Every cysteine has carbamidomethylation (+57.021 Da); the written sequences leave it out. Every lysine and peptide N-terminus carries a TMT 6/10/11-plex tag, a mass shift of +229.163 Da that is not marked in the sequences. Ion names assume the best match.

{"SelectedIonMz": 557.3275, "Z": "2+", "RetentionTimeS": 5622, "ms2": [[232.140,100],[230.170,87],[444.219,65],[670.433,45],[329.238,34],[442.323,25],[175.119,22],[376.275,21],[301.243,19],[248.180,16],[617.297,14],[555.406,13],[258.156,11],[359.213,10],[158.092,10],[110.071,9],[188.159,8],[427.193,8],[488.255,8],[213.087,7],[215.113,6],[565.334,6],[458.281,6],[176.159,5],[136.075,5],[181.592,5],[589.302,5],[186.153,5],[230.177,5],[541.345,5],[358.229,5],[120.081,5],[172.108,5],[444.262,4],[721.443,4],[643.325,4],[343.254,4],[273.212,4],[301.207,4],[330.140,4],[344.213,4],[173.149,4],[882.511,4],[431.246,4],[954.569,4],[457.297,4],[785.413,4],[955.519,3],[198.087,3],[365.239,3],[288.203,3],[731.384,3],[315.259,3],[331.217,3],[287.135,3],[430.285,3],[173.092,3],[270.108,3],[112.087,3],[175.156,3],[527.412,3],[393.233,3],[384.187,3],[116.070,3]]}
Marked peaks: 232.140 y2 | 230.170 intact tag | 444.219 y4 | 670.433 b4 | 329.238 b1 | 442.323 b2 | 175.119 y1 | 301.243 a1 | 555.406 b3 | 158.092 y1-NH3 | 427.193 y4-NH3 | 213.087 int DP | 215.113 y2-NH3 | 330.140 y3-NH3 | 882.511 b6 | 785.413 y7 | 270.108 int PDG | 112.087 R-NH3 immonium | 527.412 a3
Ranked matches:
- VLLDPDGR (99%)
Formula: C46[13C]4H85N12[15N]O15; Monoisotopic mass: 1112.6393 Da; Precursor mass error: +1.1 ppm; Matched intensity: 65%; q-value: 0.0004; Order taken from the database: P5-D6

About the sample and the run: The sample analysed here came from Sus scrofa domesticus. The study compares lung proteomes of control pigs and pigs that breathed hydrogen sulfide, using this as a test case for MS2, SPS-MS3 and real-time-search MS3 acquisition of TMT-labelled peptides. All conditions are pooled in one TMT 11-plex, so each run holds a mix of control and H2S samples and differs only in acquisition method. Sample conditions: material: lung tissue; tmt mix: control and hydrogen sulfide inhalation lung samples; fraction: fraction 4. The protease here was trypsin. Instrument: Orbitrap Fusion Lumos, HCD.